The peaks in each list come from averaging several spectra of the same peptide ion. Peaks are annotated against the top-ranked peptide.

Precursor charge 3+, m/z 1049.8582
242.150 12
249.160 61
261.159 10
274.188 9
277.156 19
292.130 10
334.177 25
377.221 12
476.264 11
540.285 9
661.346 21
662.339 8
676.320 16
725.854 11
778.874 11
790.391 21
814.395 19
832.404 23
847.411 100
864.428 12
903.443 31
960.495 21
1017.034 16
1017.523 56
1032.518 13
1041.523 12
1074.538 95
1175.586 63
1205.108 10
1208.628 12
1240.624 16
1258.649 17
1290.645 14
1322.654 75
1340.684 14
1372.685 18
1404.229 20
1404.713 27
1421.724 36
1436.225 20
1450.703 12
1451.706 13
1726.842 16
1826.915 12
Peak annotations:
274.188 y2 +VR
476.264 y4 +AM
661.346 y6 +NA
790.391 y7 +E
847.411 y8 +G
960.495 y9 +I
1017.523 y10 +G
1074.538 y11 +G
1175.586 y12 +T
1322.654 y13 +F
1421.724 y14 +V
1017.034 y20^2
1290.645 y25^2
1436.225 y28^2 +GAY
277.156 b2 +YI
334.177 b3 +G
778.874 b14^2
814.395 b15^2 +A
1726.842 b16 +V
1258.649 y25-CH4SO^2
1404.229 y28-CH4SO^2
249.160 a2
242.150 int(IGA)
292.130 int(GAY)
662.339 y6+i
1404.713 y28-CH4SO^2+i
Best candidate: YIGAYTALM(ox)DGRLDAVVFTGGIGENAAMVR
Chance of being right: 0.99
Could also be: nothing close
Mods: oxidation on M9
Formula: C138H219N37O43S2
Protein match: Acetate kinase (ackA, P0A6A3)
Protein's organism: Escherichia coli

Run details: Sample species: Escherichia coli. Fragmentation: HCD.